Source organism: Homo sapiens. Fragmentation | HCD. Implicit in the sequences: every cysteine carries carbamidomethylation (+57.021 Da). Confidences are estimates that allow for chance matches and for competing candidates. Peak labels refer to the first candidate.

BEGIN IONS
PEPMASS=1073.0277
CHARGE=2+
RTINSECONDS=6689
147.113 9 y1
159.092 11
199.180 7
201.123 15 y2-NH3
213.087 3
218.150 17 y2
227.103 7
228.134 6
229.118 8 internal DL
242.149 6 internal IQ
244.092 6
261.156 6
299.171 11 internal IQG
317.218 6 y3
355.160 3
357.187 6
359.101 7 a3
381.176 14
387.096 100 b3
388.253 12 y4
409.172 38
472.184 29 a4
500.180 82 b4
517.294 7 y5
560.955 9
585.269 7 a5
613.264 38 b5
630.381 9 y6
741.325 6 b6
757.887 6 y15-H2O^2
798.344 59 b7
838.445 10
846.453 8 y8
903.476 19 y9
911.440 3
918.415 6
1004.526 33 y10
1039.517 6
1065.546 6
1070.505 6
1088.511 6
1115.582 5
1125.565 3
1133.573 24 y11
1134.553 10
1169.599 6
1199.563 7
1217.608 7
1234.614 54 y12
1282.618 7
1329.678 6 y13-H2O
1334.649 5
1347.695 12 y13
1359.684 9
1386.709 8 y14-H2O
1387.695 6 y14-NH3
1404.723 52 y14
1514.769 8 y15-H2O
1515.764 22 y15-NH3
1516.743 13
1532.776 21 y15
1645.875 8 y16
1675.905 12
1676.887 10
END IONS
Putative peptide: [Gln->pyro-Glu]-QDCIIQGLTETGTDLEAVAK (confidence 99%)
Calculated mass: 2144.0307 Da; Mass error: +4.7 ppm; Matched intensity: 73%; Protein's organism: Homo sapiens; Stretches of unproven order: Q1-C3, T13-D14